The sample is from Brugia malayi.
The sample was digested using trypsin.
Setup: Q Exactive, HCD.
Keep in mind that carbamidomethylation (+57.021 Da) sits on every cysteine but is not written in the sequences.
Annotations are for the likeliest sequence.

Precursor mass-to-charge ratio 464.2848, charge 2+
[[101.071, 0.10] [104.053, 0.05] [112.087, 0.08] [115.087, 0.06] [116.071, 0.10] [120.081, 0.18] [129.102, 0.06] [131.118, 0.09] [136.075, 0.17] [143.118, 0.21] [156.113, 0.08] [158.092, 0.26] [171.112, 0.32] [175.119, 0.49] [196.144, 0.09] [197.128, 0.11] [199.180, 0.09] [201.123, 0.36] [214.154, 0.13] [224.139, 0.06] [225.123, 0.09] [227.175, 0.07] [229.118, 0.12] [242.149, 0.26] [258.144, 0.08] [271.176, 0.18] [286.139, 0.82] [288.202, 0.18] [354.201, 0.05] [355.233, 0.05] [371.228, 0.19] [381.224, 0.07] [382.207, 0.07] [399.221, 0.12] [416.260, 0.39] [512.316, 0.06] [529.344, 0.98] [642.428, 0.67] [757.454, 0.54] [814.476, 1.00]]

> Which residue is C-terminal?
Arginine (R)

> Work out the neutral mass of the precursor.
Using (m/z − 1.00728) × 2, the mass is 926.555 Da.

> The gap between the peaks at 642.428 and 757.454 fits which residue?
Spacing 115.026 -> aspartate (D), residue mass 115.027.

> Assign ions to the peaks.
y1+ = 175.119 | y2+ = 288.202 | y3+ = 416.260 | y4+ = 529.344 | y5+ = 642.428 | y6+ = 757.454 | y7+ = 814.476 | b2+ = 171.112 | b3+ = 286.139 | b4+ = 399.221 | y1-NH3+ = 158.092 | y2-NH3+ = 271.176 | a2+ = 143.118 | a3+ = 258.144 | a4+ = 371.228 | internal IL-CO = 199.180 | internal DI-CO = 201.123 | internal LQ-CO = 214.154 | internal IL = 227.175 | internal DI = 229.118 | internal LQ = 242.149 | internal ILQ = 355.233 | Q immonium = 101.071 | R-NH3 immonium = 112.087

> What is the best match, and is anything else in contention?
LGDILQLR, probability 0.99

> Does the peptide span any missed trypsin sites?
No missed cleavages.

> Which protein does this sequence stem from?
BMA-NOAH-1, isoform a (bma-noah-1, A0A0K0J6N4), residues 868 to 875.

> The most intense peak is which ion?
Ion y7+ is the peak at m/z 814.476: the last 7 residues (GDILQLR), charge 1+.